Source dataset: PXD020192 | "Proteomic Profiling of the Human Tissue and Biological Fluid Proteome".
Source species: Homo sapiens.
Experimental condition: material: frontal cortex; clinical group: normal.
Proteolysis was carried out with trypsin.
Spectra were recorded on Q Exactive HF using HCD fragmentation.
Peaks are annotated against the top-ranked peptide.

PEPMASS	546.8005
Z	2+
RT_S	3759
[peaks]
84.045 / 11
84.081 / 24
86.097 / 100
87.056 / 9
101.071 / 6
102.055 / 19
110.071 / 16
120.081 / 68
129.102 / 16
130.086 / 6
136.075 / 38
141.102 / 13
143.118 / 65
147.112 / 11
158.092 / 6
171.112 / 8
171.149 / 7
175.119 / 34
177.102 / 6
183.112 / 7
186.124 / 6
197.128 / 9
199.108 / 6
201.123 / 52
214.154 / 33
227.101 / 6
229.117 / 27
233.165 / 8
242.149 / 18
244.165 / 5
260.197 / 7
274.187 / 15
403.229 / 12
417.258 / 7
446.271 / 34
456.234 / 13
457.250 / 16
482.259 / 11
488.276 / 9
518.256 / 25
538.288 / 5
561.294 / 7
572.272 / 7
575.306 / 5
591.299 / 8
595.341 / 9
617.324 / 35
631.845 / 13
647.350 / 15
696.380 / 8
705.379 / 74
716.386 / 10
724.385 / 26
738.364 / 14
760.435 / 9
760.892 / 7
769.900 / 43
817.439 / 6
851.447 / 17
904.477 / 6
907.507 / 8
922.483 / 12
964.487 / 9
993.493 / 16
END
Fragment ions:
m/z 147.112: y1 +K
m/z 260.197: y2 +I
m/z 591.299: y5 +TDD
m/z 738.364: y6 +F
m/z 851.447: y7 +I
m/z 922.483: y8 +A
m/z 171.112: b1 +(+57.02)-L
m/z 242.149: b2 +A
m/z 129.102: y1-H2O
m/z 130.086: y1-NH3
m/z 904.477: y8-H2O
m/z 143.118: a1
m/z 214.154: a2
m/z 538.288: prec-NH3++
m/z 84.081: imm K-NH3
m/z 86.097: imm L/I
m/z 120.081: imm F
Best match: (+57.02)-LAIFTDDIK
Probability correct: 70%
Neutral mass: 1091.586 Da